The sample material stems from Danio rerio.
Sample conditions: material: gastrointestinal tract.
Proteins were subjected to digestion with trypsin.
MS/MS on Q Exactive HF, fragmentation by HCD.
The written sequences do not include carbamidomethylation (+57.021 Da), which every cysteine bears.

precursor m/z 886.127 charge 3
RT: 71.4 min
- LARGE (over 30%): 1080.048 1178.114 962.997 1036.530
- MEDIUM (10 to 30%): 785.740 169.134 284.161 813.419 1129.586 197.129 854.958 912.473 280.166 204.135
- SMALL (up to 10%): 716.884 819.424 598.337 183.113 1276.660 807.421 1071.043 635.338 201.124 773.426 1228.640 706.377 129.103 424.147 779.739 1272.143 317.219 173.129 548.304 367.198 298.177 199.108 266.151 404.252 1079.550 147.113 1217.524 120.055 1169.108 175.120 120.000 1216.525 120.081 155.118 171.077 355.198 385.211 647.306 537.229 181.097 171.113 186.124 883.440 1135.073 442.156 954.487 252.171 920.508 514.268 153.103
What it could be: not identified